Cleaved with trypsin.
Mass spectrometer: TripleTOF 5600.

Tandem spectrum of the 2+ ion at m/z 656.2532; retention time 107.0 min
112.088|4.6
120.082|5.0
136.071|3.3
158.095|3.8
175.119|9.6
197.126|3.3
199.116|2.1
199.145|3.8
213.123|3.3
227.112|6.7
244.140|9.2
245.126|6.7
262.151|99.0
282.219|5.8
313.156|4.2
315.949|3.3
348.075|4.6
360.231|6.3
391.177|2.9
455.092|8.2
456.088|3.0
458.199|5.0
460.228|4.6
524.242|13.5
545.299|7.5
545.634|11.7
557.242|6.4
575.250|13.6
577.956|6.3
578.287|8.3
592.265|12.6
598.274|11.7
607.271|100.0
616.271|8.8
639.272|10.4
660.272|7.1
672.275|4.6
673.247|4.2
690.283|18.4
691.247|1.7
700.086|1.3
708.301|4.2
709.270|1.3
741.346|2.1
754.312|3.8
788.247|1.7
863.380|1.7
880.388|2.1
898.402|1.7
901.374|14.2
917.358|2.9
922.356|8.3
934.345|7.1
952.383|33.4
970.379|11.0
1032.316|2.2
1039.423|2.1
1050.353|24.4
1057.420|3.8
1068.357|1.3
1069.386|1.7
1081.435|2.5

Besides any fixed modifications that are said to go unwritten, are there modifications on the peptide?
Yes, report phosphorylation on S3.

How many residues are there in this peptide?
It contains 10 residues.

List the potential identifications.
RSS[+79.9663]FDDFDSR, probability 0.95

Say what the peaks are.
607.271 (precursor-H3PO4(2+)), 262.151 (y2), 952.383 (b8-H3PO4), 1050.353 (b8), 690.283 (b6-H3PO4), 901.374 (y7), 575.250 (b5-H3PO4), 524.242 (y4), 970.379 (y8-H3PO4), 639.272 (y5), 175.119 (y1), 244.140 (b2), 227.112 (b2-NH3), 245.126 (y2-NH3), 120.082 (F immonium), 460.228 (b4-H3PO4), 112.088 (R-NH3 immonium), 313.156 (b3-H3PO4), 673.247 (b5), 158.095 (y1-NH3), 754.312 (y6), 1057.420 (y9-H3PO4), 1039.423 (b9-H3PO4), 788.247 (b6), 1068.357 (y8)

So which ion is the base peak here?
The identity of the m/z 607.271 peak is precursor-H3PO4(2+): the whole peptide after loss of phosphoric acid.

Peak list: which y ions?
y1, y2, y4, y5, y6, y7 and y8.

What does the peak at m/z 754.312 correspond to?
At m/z 754.312 the ion is y6, which denotes the last 6 residues (DDFDSR), charge 1+.

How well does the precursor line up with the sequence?
theoretical_mz=656.2537; error=-0.8 ppm.